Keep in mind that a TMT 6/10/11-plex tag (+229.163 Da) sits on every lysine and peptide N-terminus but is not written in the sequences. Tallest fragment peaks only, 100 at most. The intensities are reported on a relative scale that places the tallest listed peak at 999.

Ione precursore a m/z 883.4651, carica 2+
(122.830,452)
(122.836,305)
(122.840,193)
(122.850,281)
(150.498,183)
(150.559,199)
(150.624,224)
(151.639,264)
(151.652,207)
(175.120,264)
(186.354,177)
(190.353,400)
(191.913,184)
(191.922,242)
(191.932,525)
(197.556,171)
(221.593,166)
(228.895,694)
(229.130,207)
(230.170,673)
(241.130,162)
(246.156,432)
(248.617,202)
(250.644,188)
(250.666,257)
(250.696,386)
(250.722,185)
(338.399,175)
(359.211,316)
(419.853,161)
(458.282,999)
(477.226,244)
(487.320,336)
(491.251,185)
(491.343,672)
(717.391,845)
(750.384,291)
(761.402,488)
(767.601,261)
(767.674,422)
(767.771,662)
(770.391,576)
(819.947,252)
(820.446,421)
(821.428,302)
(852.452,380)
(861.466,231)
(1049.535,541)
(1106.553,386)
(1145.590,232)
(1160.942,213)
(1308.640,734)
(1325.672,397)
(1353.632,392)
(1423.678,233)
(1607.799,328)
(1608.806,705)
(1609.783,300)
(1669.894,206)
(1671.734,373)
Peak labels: 175.120 is y(1), 246.156 is y(2), 717.391 is y(7), 1145.590 is y(11), 1308.640 is y(12), 1423.678 is y(13), 458.282 is b(2), 750.384 is b(4), 821.428 is b(5), 1049.535 is b(7), 1106.553 is b(8), 229.130 is y(2)-NH3, 230.170 is tag ion
Hits: {"IDYEAIN(+0.98)GLATEAR": 0.99}
PTMs: deamidation on N7 | Molecular formula: C74[13C]4H125N18[15N]O27 | Calculated monoisotopic mass: 1764.9097 Da | Mass error: +3.4 ppm | Cleavages seen: 9 of 13 | Taxon: Lacticaseibacillus rhamnosus | Neutral mass: 1764.916 Da | Order not fixed by the main ion series: I6-N7, L9-E12

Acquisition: The sample was obtained from Lacticaseibacillus rhamnosus. Conditions of this sample: strain: BS-Pro-8 (KCTC 15876BP); material: bacterial vesicles (extracellular vesicles and cell-derived vesicles, pooled); method: TMT 6-plex, nano-LC C18, Orbitrap Exploris 480; tmt channels: extracellular vesicles and cell-derived vesicles. Proteins were proteolysed with trypsin. The peptide ions were fragmented by HCD.